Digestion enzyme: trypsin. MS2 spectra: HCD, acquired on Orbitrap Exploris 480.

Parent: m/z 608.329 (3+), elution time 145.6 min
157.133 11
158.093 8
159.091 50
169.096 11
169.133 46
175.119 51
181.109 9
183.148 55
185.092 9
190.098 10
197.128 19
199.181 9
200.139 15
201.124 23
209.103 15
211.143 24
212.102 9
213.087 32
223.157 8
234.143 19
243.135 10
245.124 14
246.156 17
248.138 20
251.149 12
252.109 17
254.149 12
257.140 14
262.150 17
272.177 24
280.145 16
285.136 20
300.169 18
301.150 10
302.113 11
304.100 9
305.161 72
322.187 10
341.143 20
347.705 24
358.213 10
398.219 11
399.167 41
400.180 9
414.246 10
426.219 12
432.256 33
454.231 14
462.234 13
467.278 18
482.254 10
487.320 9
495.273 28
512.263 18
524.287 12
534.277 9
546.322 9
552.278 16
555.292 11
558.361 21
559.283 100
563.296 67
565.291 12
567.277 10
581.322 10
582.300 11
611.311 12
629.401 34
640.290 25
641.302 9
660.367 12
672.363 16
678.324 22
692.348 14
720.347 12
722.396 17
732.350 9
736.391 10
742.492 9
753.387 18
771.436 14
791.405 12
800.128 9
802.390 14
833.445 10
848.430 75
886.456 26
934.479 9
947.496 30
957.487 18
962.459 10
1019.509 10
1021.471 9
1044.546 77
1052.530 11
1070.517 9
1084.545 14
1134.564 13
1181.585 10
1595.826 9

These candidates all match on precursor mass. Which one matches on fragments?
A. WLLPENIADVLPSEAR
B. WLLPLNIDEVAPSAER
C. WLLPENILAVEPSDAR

A, namely WLLPENIADVLPSEAR.

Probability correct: 0.99
Explained peaks:
175.119	y1
246.156	y2
462.234	y4
559.283	y5
280.145	y5++
672.363	y6
771.436	y7
886.456	y8
957.487	y9
300.169	b2
753.387	b6
1052.530	b9
158.093	y1-NH3
1134.564	b10-NH3
272.177	a2
341.143	int(PEN)
454.231	int(LPEN)
640.290	int(PENIAD)
159.091	imm. W
Probable second peptide in the scan: PIFHNLPDWLAHLETAHPVGIDMGLSR (5+), giving b2 211.143, y2 262.150, b3 358.213, y4 432.256, b4 495.273, y5 563.296, y6 678.324, b6 722.396, y7 791.405, y8 848.430, b8 934.479, y9 947.496, y10 1044.546